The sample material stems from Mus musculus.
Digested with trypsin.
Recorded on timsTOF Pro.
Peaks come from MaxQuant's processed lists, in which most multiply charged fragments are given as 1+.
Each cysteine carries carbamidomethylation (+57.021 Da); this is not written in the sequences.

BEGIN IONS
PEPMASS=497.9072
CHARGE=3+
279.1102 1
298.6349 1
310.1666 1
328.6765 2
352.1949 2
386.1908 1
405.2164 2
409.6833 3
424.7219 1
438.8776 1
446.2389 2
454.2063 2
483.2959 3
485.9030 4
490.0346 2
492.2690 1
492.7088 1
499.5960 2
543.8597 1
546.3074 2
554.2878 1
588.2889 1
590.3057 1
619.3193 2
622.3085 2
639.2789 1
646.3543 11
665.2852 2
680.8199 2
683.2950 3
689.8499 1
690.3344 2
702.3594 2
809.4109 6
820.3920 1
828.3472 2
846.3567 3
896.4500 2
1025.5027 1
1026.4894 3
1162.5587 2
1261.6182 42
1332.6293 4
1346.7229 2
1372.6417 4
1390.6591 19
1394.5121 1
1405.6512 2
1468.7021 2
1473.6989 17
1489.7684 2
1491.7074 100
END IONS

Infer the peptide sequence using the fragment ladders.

Precursor m/z 497.9072 at 3+ works out to 1490.700 Da neutral mass.

From a start of water plus a proton (19.018), the y ions read from the C-terminal end:
y? 483.2959: +464.2781 = an open gap
y? 646.3543: +163.0584 = Y
y? 809.4109: +163.0566 = Y
y? 896.4500: +87.0391 = S
y? 1025.5027: +129.0527 = E
y? 1162.5587: +137.0560 = H
y? 1261.6182: +99.0595 = V
y? 1390.6591: +129.0409 = E
MH+ - last y ion: 101.05 = T

b series, N-terminal residue first, counted from a proton (1.007):
b? 683.2950: +682.2877 = an open gap
b? 846.3567: +163.0617 = Y

Result: TEVHESYY<464.2781>, incomplete where a mass is shown.

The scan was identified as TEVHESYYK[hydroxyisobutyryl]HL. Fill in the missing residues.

K[hydroxyisobutyryl]HL weighs 464.275, for the gap of 464.2781.
Its calculated mass is 1490.704 Da, and the precursor gives 1490.700.

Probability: 90%
What each peak is: 298.6349 -> b5²⁺; 405.2164 -> y5²⁺; 483.2959 -> y3; 622.3085 -> y9-H2O²⁺; 646.3543 -> y4; 665.2852 -> b6-H2O; 680.8199 -> b10²⁺; 683.2950 -> b6; 809.4109 -> y5; 828.3472 -> b7-H2O; 846.3567 -> b7; 896.4500 -> y6; 1025.5027 -> y7; 1162.5587 -> y8; 1261.6182 -> y9; 1372.6417 -> y10-H2O; 1390.6591 -> y10; 1491.7074 -> prec